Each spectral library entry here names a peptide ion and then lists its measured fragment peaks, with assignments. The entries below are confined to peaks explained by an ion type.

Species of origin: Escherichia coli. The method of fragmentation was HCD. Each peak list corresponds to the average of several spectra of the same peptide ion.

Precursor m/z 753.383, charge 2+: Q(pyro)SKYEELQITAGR
m=136.076 h=22 [imm(Y)]
m=158.092 h=5 [y1-NH3]
m=175.118 h=17 [y1]
m=216.134 h=7 [internal SK]
m=232.140 h=21 [y2]
m=293.112 h=7 [internal YE]
m=303.177 h=28 [y3]
m=309.155 h=9 [b3-H2O]
m=327.166 h=21 [b3]
m=404.224 h=81 [y4]
m=422.153 h=6 [internal YEE]
m=462.234 h=27 [a4]
m=472.218 h=40 [b4-H2O]
m=490.228 h=64 [b4]
m=517.308 h=61 [y5]
m=591.277 h=7 [a5]
m=601.263 h=9 [b5-H2O]
m=619.270 h=30 [b5]
m=628.342 h=9 [y6-NH3]
m=645.367 h=80 [y6]
m=654.354 h=16 [y11^2+]
m=720.311 h=5 [a6]
m=730.299 h=7 [b6-H2O]
m=744.373 h=22 [parent-H2O^2+]
m=744.875 h=28 [parent-NH3^2+]
m=745.364 h=6 [parent-NH3^2+ 13C]
m=748.312 h=20 [b6]
m=758.450 h=79 [y7]
m=833.404 h=8 [a7]
m=843.383 h=7 [b7-H2O]
m=861.397 h=12 [b7]
m=869.485 h=7 [y8-H2O]
m=887.492 h=89 [y8]
m=971.451 h=5 [b8-H2O]
m=989.451 h=10 [b8]
m=998.524 h=11 [y9-H2O]
m=1016.535 h=100 [y9]
m=1102.541 h=7 [b9]
m=1179.598 h=70 [y10]
Match probability: 99%